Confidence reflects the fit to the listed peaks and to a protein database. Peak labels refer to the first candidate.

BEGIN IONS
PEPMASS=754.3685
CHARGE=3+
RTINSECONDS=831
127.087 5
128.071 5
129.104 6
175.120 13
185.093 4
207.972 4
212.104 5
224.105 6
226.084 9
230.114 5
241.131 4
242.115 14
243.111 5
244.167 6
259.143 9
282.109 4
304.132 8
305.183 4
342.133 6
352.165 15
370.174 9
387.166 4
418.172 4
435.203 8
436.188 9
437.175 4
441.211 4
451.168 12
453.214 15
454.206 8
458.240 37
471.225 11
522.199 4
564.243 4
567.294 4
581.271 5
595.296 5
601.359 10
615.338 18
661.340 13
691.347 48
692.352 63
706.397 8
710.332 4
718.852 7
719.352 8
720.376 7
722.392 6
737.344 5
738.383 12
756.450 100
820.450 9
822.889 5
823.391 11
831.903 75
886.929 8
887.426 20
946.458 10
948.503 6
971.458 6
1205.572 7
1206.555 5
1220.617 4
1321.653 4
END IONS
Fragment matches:
  175.120 y(1)
  458.240 y(4)
  595.296 y(5)
  692.352 y(6)
  820.450 y(7)
  948.503 y(8)
  567.294 y(10)++
  1220.617 y(11)
  1321.653 y(12)
  661.340 y(12)++
  718.852 y(13)++
  831.903 y(15)++
  946.458 y(17)++
  128.071 b(1)
  242.115 b(2)
  370.174 b(3)
  471.225 b(4)
  441.211 y(4)-NH3
  710.332 y(13)-NH3++
  822.889 y(15)-H2O++
  823.391 y(15)-NH3++
  886.929 y(16)-H2O++
  887.426 y(16)-NH3++
  224.105 b(2)-H2O
  352.165 b(3)-H2O
  453.214 b(4)-H2O
  581.271 b(5)-H2O
  212.104 int QT-H2O
  230.114 int QT
  243.111 int NQ
  342.133 int PED
  719.352 y(13)++ isotope
Putative peptide: (fo)-VNQTQPEDTSGQQKPHPGER (confidence 0.85)
Modified residues: formylation on the N-terminus; Chemical formula: C92H145N31O36; Monoisotopic mass: 2260.0469 Da; Mass error: +16.3 ppm; Backbone bonds with an ion: 15 of 19; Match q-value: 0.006; Protein match: Protein SLX4IP (SLX4IP, Q5VYV7); Protein's organism: Homo sapiens; Precursor neutral mass: 2260.084 Da

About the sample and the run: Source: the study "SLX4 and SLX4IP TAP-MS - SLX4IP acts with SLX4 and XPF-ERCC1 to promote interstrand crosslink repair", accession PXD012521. In terms of species, the sample is from Homo sapiens. Experimental condition: strain: HEK293T; material: cells; genotype: stable expression of C-terminal SFB-tagged SLX4IP; treatment: untreated; extract: tandem affinity purification (streptavidin and S-protein beads). Protease for the digest: trypsin. Instrument = Q Exactive; fragmentation = HCD.